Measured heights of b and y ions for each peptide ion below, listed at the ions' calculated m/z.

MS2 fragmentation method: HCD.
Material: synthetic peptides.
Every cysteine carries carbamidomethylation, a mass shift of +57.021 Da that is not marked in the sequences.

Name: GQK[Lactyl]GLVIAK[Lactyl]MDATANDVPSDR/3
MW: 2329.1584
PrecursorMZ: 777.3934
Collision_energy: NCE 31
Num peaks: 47
175.1190 22 y1
186.0873 12 b2
237.6190 2 y4^2
287.1532 3 y5^2
290.1459 1 y2
328.1923 1 b6^2
377.1779 3 y3
384.7343 1 b7^2
386.2034 15 b3
401.6881 1 y7^2
420.2529 1 b8^2
443.2249 3 b4
474.2307 100 y4
487.7305 1 y9^2
520.3110 3 b9^2
556.3090 14 b5
573.2991 34 y5
643.3447 1 b11^2
646.2828 1 y12^2
655.3774 17 b6
678.8632 1 b12^2
688.3260 12 y6
729.3871 1 b13^2
764.9056 1 b14^2
768.4614 15 b7
781.8594 1 y14^2
802.3690 27 y7
838.4014 1 y15^2
839.4985 14 b8
873.4061 22 y8
879.4406 1 b16^2
887.9356 1 y16^2
928.9747 1 b17^2
944.4777 1 y17^2
974.4537 20 y9
977.5012 1 b18^2
1039.6146 6 b9
1045.4908 10 y10
1160.5178 15 y11
1170.6552 1 b10
1291.5583 8 y12
1356.7191 1 b12
1457.7668 1 b13
1491.6744 1 y13
1562.7115 1 y14
1675.7955 1 y15
1757.8738 1 b16

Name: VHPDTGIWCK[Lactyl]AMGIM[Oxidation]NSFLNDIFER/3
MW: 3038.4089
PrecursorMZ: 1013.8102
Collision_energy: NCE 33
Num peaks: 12
175.1190 76 y1
226.1186 9 y3^2
237.1346 5 b2
304.1616 32 y2
451.2299 81 y3
564.3140 75 y4
679.3409 27 y5
793.3839 100 y6
987.4766 6 y16^2
1124.0234 5 b19^2
1296.1082 18 y21^2
1525.6926 6 b13

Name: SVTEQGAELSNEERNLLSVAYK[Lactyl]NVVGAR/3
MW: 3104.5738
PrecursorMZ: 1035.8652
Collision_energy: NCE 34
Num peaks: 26
175.1190 21 y1
187.1077 31 b2
288.1554 16 b3
303.1775 27 y3
402.2459 15 y4
417.1980 13 b4
545.2566 8 b5
615.3573 20 y6
815.4734 25 y7
866.4968 11 y15^2
915.4418 5 b9
931.0181 23 y16^2
978.5367 57 y8
1049.5739 71 y9
1052.5609 10 y18^2
1096.0769 41 y19^2
1148.6422 20 y10
1152.6189 41 y20^2
1217.1403 52 y21^2
1235.6743 62 y11
1252.6588 35 y22^2
1281.1696 100 y23^2
1345.1989 40 y24^2
1348.7583 28 y12
1409.7201 26 y25^2
1460.2440 15 y26^2

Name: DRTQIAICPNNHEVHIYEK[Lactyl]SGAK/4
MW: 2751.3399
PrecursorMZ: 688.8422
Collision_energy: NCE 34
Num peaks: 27
147.1128 31 y1
181.6053 21 y4^2
218.1499 8 y2
251.1244 7 b4^2
275.1714 10 y3
307.6665 9 b5^2
343.1850 14 b6^2
362.2034 12 y4
399.7271 5 b7^2
501.2416 40 b4
562.3195 17 y5
598.9638 9 y15^3
602.3220 10 y10^2
614.3256 44 b5
685.3628 100 b6
691.3621 15 y6
751.3758 44 y19^3
792.3943 7 y13^2
798.4468 56 b7
849.4157 10 y14^2
854.4254 44 y7
897.9421 53 y15^2
967.5095 18 y8
1104.5684 16 y9
1203.6368 12 y10
1332.6794 12 y11
1469.7383 6 y12

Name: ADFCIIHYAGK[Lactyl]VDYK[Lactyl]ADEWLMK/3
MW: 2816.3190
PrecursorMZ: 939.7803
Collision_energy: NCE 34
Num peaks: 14
147.1128 73 y1
187.0713 25 b2
278.1533 42 y2
334.1397 13 b3
391.2374 32 y3
546.7733 14 y8^2
577.3167 27 y4
706.3593 32 y5
821.3862 41 y6
892.4233 100 y7
1092.5394 53 y8
1148.5193 40 b10
1255.6028 20 y9
1370.6296 49 y10

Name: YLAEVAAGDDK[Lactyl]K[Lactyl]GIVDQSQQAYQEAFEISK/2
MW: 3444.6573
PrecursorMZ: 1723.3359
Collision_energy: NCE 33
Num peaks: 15
234.1448 69 y2
277.1547 75 b2
347.2289 81 y3
348.1918 75 b3
476.2715 100 y4
477.2344 55 b4
623.3399 88 y5
694.3770 84 y6
823.4196 100 y7
951.4782 55 y8
1114.5415 80 y9
1185.5786 56 y10
1441.6958 29 y12
1528.7278 48 y13
1870.8817 27 y16

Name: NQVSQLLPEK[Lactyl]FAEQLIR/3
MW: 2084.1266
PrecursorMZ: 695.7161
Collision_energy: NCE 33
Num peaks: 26
175.1190 30 y1
243.1088 44 b2
288.2030 18 y2
342.1772 29 b3
365.2163 1 y6^2
401.2871 11 y3
429.2092 6 b4
529.3456 23 y4
538.8086 5 y8^2
557.2678 13 b5
603.3299 1 y9^2
651.8563 51 y10^2
658.3882 32 y5
670.3519 42 b6
708.3983 4 y11^2
729.4254 69 y6
783.4359 17 b7
876.4938 89 y7
922.0198 5 y15^2
1009.5313 1 b9
1076.6099 45 y8
1205.6525 24 y9
1209.6473 2 b10
1302.7052 100 y10
1415.7893 2 y11
1528.8734 1 y12

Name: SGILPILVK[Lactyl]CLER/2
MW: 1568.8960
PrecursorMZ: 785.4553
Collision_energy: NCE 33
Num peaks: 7
175.1190 58 y1
258.1448 100 b3
304.1616 8 y2
371.2289 12 b4
417.2456 4 y3
468.2816 4 b5
581.3657 5 b6

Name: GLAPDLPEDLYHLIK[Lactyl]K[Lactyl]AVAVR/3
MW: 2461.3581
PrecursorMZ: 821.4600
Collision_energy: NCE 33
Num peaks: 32
171.1128 46 b2
175.1190 14 y1
242.1499 11 b3
274.1874 3 y2
339.2027 2 b4
345.2245 11 y3
444.2929 8 y4
454.2296 1 b5
458.2847 1 y7^2
514.8268 1 y8^2
515.3300 13 y5
567.3137 3 b6
639.8983 11 y10^2
715.4461 16 y6
721.4299 4 y11^2
777.9719 6 y12^2
835.4854 9 y13^2
900.0067 7 y14^2
915.5622 30 y7
948.5331 100 y15^2
1005.0751 23 y16^2
1028.6462 36 y8
1062.5886 15 y17^2
1111.1150 27 y18^2
1141.7303 31 y9
1146.6335 4 y19^2
1278.7892 31 y10
1441.8525 14 y11
1554.9366 4 y12
1669.9636 2 y13
1799.0061 2 y14
1896.0590 3 y15

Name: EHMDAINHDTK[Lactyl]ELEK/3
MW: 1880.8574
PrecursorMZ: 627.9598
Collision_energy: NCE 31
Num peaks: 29
147.1128 89 y1
267.1088 74 b2
276.1554 39 y2
359.7027 5 y5^2
389.2395 19 y3
398.1493 21 b3
406.1738 2 b7^2
474.7032 8 b8^2
513.1762 4 b4
518.2820 10 y4
532.2167 5 b9^2
536.2695 24 y8^2
584.2133 12 b5
593.2910 67 y9^2
649.8329 6 y10^2
682.7986 16 b11^2
685.3515 23 y11^2
697.2974 12 b6
718.3981 20 y5
742.8650 61 y12^2
747.3199 31 b12^2
808.3853 100 y13^2
811.3403 16 b7
819.4458 17 y6
934.4728 55 y7
1071.5317 13 y8
1164.4739 4 b10
1185.5746 8 y9
1484.7228 6 y12

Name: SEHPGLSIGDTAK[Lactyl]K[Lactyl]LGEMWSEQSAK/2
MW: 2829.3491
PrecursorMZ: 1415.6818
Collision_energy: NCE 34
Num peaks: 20
147.1128 13 y1
218.1499 22 y2
305.1819 40 y3
354.1408 100 b3
433.2405 33 y4
508.2150 30 b5
562.2831 21 y5
621.2991 38 b6
649.3151 72 y6
708.3311 21 b7
835.3945 38 y7
966.4349 26 y8
993.4636 23 b10
1095.4775 14 y9
1152.4990 46 y10
1165.5483 20 b12
1265.5830 44 y11
1365.6644 37 b13
1565.7805 24 b14
1678.8646 15 b15

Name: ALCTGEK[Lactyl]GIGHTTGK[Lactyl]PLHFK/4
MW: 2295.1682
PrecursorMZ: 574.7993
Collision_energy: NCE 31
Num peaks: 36
147.1128 20 y1
185.1284 100 b2
294.1812 26 y2
321.1921 21 y5^2
413.2278 5 y10^3
416.6971 1 b7^2
431.2401 24 y3
432.2349 14 y11^3
446.2068 1 b4
449.7609 2 y7^2
488.9368 1 y13^3
501.7499 3 b9^2
503.2282 5 b5
544.3242 7 y4
550.8086 7 y9^2
555.6422 6 y14^3
598.6563 8 y15^3
617.6635 9 y16^3
619.3380 11 y10^2
641.3770 85 y5
647.8488 31 y11^2
651.3461 15 y17^3
704.3908 10 y12^2
704.6896 3 y18^3
732.9016 82 y13^2
742.3843 3 y19^3
832.9596 37 y14^2
841.4930 7 y6
876.9329 1 b16^2
897.4809 12 y15^2
925.9916 38 y16^2
976.5154 8 y17^2
999.5622 21 y8
1002.0044 2 b18^2
1100.6099 22 y9
1294.6902 7 y11

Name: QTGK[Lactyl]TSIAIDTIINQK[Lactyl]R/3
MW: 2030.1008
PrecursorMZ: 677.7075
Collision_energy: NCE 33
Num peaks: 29
175.1190 14 y1
230.1135 3 b2
287.1350 4 b3
294.6530 1 b5^2
309.1719 1 y4^2
338.1690 1 b6^2
365.7140 2 y5^2
375.2350 8 y2
394.7111 4 b7^2
422.2560 1 y6^2
430.2296 9 b8^2
486.7717 3 b9^2
487.2511 3 b4
503.2936 13 y3
588.2988 4 b5
594.8090 1 b11^2
617.3365 62 y4
675.3308 7 b6
730.4206 100 y5
788.4149 9 b7
843.5047 21 y6
859.4520 18 b8
944.5524 20 y7
972.5360 3 b9
1059.5793 32 y8
1087.5630 4 b10
1172.6633 7 y9
1188.6107 2 b11
1243.7004 4 y10